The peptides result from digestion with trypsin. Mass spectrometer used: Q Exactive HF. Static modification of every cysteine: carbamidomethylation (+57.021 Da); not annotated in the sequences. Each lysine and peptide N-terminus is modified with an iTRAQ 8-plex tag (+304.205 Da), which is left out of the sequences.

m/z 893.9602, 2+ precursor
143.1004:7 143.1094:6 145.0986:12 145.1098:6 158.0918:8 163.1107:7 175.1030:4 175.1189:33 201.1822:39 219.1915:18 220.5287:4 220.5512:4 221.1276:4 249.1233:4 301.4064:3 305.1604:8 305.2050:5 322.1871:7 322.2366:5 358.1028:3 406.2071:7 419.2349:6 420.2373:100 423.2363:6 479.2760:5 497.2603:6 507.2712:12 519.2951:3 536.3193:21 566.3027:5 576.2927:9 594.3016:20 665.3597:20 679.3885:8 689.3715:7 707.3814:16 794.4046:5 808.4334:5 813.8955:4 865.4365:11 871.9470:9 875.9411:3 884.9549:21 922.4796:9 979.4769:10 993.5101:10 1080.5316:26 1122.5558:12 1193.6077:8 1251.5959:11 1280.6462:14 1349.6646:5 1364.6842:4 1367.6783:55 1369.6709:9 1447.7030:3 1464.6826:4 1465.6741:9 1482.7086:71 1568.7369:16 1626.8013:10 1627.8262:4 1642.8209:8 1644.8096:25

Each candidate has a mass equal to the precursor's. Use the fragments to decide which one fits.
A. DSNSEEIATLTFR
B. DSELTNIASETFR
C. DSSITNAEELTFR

The answer is DSSITNAEELTFR, option C. Matched b and y ions per candidate: 10 for A, 8 for B and 22 for C.

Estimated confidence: secure
Fragment ions: 158.0918 = y1-NH3 | 175.1189 = y1 | 221.1276 = int. TF-CO | 249.1233 = int. TF | 305.1604 = y2-NH3 | 322.1871 = y2 | 406.2071 = y3-NH3 | 420.2373 = b1 | 423.2363 = y3 | 479.2760 = a2 | 507.2712 = b2 | 519.2951 = y4-NH3 | 536.3193 = y4 | 566.3027 = a3 | 576.2927 = b3-H2O | 594.3016 = b3 | 665.3597 = y5 | 679.3885 = a4 | 689.3715 = b4-H2O | 707.3814 = b4 | 794.4046 = y6 | 808.4334 = b5 | 865.4365 = y7 | 884.9549 = precursor-H2O(2+) | 922.4796 = b6 | 979.4769 = y8 | 993.5101 = b7 | 1080.5316 = y9 | 1122.5558 = b8 | 1193.6077 = y10 | 1251.5959 = b9 | 1280.6462 = y11 | 1349.6646 = y12-H2O | 1364.6842 = b10 | 1367.6783 = y12 | 1447.7030 = b11-H2O